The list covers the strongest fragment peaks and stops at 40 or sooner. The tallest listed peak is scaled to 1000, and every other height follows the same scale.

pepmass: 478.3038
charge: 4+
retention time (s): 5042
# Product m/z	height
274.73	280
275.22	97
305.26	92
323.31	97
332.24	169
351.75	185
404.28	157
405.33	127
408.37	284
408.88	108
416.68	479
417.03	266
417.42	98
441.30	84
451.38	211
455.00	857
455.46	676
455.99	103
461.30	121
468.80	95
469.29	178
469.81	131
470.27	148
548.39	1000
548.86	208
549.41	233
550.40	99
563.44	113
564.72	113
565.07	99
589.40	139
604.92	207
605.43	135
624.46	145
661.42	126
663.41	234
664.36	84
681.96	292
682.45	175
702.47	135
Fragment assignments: 351.75 is b4^2+ | 404.28 is b1 | 408.37 is b5^2+ | 451.38 is y1 | 461.30 is b2 | 548.39 is y2 | 589.40 is b3 | 604.92 is y5^2+ | 624.46 is b6^2+ | 661.42 is y6^2+ | 663.41 is y3 | 664.36 is y3 isotope | 681.96 is b7^2+ | 702.47 is b4
Matches: {"[+304.2054]-VGQLLK[+304.2054]DPK[+304.2054]": "near certain, 99%"}
Formula: C66[13C]21H152N21[15N]3O22
Error: -14.0 ppm
Explained intensity: 39%
Bond coverage: 8 of 8
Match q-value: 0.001
From protein: ATP synthase peripheral stalk subunit OSCP, mitochondrial (Atp5po, Q06647)
Species: Rattus norvegicus
Neutral mass: 1909.186 Da
Stretches of unproven order: none

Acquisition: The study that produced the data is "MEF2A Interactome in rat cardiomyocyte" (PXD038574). Origin (species): Rattus norvegicus. Digestion was done with trypsin. Recorded with CID fragmentation (instrument: Orbitrap Fusion). Fragment masses are of low resolution, good to about 0.5 m/z.